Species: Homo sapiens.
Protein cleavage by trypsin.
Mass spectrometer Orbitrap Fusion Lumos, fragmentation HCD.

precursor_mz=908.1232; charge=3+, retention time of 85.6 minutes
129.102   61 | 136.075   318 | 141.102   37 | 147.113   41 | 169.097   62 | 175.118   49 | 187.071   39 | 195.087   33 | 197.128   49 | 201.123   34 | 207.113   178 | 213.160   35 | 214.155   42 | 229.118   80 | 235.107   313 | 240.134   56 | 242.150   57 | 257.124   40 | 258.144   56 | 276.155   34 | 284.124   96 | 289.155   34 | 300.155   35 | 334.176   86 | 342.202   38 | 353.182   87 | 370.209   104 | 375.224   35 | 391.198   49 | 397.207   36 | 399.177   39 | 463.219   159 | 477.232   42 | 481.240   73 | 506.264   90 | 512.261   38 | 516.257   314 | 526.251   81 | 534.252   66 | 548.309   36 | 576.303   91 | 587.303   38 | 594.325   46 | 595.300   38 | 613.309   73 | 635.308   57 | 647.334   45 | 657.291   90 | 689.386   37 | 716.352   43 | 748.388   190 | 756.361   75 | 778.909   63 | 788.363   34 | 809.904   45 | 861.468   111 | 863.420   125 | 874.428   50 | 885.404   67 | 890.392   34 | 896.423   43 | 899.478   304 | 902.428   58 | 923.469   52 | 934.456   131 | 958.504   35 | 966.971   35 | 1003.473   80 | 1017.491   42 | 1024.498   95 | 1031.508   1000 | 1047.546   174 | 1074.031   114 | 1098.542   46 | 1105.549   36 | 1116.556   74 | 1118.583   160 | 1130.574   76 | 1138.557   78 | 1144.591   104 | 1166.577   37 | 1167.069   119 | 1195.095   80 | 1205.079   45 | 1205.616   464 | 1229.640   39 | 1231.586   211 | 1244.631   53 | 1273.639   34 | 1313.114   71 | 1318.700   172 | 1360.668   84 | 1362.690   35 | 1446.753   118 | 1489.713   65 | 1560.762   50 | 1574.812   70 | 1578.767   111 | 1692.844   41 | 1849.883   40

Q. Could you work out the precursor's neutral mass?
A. Result 2721.348 Da; calc: (m/z − 1.00728) × 3.

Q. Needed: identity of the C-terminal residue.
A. K (lysine).

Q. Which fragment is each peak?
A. {"129.102": "y1-18", "136.075": "immonium Y", "141.102": "internal PA-28", "147.113": "y1", "169.097": "internal PA", "187.071": "internal AD", "201.123": "internal VE-28", "207.113": "a2", "229.118": "internal VE", "235.107": "b2", "258.144": "y2-18", "276.155": "y2", "284.124": "internal PAD", "300.155": "internal AVE", "334.176": "b3", "342.202": "internal VEI", "375.224": "y3", "397.207": "internal LPAD", "463.219": "b4", "506.264": "y4", "516.257": "y9^2", "526.251": "internal PADLE", "548.309": "a5", "576.303": "b5", "635.308": "y5", "657.291": "internal PADLEM", "689.386": "b6", "748.388": "y6", "863.420": "y7", "934.456": "y8", "958.504": "b8-18", "966.971": "y16^2", "1017.491": "y17^2", "1031.508": "y9", "1074.031": "y18^2", "1105.549": "b9", "1130.574": "y19^2", "1144.591": "y10", "1195.095": "y20^2", "1244.631": "y21^2", "1273.639": "y11", "1360.668": "y12", "1362.690": "b11", "1489.713": "y13", "1560.762": "b13-18", "1578.767": "b13"}

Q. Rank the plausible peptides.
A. YAVEILTWEKESELPADLEMVEK (confidence 99%)

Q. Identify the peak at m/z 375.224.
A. It is y3 at m/z 375.224: the last 3 residues (VEK), charge 1+.